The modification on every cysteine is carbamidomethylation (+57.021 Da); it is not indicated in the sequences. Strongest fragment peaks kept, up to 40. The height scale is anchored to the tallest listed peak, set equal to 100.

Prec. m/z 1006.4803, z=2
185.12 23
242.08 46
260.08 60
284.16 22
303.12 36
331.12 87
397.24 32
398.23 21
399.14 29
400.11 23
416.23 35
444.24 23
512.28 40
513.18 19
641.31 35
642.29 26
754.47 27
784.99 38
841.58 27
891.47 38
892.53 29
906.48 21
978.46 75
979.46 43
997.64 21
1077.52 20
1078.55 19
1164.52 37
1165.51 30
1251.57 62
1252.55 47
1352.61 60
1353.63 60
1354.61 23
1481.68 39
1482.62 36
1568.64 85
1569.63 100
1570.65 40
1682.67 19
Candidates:
1. GSDALSETSSVSHIEDLEK(+8.01) | 0.99
Formula: C76[13C]6H134N20[15N]2O36; Mass error: -0.6 ppm; Matched intensity: 81%; Backbone bonds with an ion: 15 of 18; From protein: Pyridoxal-dependent decarboxylase domain-containing protein 1 (PDXDC1, Q6P996); Taxon: Homo sapiens; Stretches of unproven order: G1-D3, E18-K19
Labelled peaks:
  242.08 b3-H2O
  260.08 b3
  284.16 y2
  303.12 a4
  331.12 b4
  397.24 y3
  416.23 a5
  444.24 b5
  512.28 y4
  641.31 y5
  754.47 y6
  784.99 y14++
  841.58 y15++
  891.47 y7
  978.46 y8
  979.46 y8 isotope
  997.64 precursor-H2O++
  1077.52 y9
  1164.52 y10
  1165.51 y10 isotope
  1251.57 y11
  1252.55 y11 isotope
  1352.61 y12
  1353.63 y12 isotope
  1481.68 y13
  1482.62 y13 isotope
  1568.64 y14
  1569.63 y14 isotope

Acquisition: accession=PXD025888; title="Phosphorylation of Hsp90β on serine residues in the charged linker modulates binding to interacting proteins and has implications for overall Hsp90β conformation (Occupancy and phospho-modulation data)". Biological source: Homo sapiens. For these measurements the instrument was Orbitrap Fusion. Fragments were measured at unit resolution, so match them within 0.5 m/z.